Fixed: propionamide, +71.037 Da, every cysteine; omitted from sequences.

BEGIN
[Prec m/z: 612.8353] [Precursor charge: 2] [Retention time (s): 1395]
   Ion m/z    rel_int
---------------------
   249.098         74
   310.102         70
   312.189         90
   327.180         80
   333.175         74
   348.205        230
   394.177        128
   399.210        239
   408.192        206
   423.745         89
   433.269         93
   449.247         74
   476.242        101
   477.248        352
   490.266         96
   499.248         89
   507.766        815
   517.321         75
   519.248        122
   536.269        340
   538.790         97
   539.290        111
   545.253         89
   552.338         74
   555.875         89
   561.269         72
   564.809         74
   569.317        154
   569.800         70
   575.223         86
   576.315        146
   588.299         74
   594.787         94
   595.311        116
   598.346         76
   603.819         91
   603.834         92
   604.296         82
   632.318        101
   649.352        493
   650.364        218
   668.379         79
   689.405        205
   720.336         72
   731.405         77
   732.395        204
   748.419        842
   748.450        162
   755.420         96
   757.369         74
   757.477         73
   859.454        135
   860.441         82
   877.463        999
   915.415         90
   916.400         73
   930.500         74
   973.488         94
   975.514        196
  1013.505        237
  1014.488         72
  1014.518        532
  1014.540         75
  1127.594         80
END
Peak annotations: 348.205 is b3, 399.210 is y3, 477.248 is b4, 499.248 is y8-NH3 2+, 507.766 is y8 2+, 519.248 is y4-NH3, 536.269 is y4, 576.315 is b5, 603.834 is p-H2O 2+, 632.318 is y5-NH3, 649.352 is y5, 689.405 is b6, 731.405 is y6-NH3, 748.419 is y6, 859.454 is y7-H2O, 860.441 is y7-NH3, 877.463 is y7, 1014.518 is y8, 1127.594 is y9
Best candidate: PIHEVIHSHR 0.99
Modified residues: none
Elemental formula: C54H85N19O14
Calculated mass: 1223.6523 Da
Precursor error: +3.0 ppm
Backbone bonds with an ion: 7 of 9
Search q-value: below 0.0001
Source protein: Hyaluronan and proteoglycan link protein 2 (HAPLN2, Q9GZV7)
Protein positions: 40-49
Protein's organism: Homo sapiens

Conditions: The sample comes from Homo sapiens. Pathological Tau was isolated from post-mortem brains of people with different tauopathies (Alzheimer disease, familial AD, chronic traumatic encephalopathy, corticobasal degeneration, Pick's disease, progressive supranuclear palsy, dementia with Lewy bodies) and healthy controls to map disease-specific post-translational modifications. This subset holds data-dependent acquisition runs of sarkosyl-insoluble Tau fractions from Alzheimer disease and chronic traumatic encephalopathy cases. Sample details: material: cerebral cortex; clinical group: Alzheimer disease; extract: sarkosyl-insoluble fraction. The protease here was trypsin. Mass spectrometer: timsTOF Pro.